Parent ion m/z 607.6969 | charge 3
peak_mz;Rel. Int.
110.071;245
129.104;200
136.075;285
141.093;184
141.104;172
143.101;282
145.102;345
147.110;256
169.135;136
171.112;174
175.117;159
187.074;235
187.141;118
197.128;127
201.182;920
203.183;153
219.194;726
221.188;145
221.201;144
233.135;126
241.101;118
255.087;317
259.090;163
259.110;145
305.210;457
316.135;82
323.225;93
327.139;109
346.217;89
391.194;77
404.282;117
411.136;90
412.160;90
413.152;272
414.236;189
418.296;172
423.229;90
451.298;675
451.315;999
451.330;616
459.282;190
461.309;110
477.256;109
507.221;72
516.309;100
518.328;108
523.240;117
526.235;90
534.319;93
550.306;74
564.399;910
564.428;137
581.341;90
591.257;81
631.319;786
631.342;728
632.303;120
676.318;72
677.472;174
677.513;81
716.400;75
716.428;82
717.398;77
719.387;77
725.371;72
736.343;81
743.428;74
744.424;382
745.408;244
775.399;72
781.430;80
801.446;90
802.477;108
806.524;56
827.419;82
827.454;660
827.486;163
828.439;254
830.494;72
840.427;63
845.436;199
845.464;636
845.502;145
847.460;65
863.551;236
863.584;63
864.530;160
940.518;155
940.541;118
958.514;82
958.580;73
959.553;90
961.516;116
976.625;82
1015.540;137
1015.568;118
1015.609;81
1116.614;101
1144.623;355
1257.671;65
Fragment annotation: 451.315: y1 +K[iTRAQ8plex], 564.399: y2 +L, 806.524: y4 +EL, 863.551: y5 +G, 976.625: y6 +I, 459.282: b2 +[iTRAQ8plex]-PG, 516.309: b3 +G, 631.342: b4 +D, 744.424: b5 +L, 845.464: b6 +T, 1015.568: b8 +IG, 1144.623: b9 +E, 827.454: b6-H2O, 940.541: b7-H2O, 1116.614: a9, 305.210: tag ion
What it could be:
1. [iTRAQ8plex]-PGGDLTIGELLK[iTRAQ8plex] (prob. 99%)
Calculated mass: 1820.0869 Da | Matched intensity: 30% | Bonds covered: 10 of 11 | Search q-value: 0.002 | Neutral mass: 1820.069 Da

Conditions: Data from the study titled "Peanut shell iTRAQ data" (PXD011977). Organism: Arachis hypogaea. Conditions of this sample: run type: fraction series; material: shell; extract: high-pH reversed-phase peptide fraction; itraq channels: mixed treatment conditions. enzyme=trypsin. The data come from TripleTOF 5600.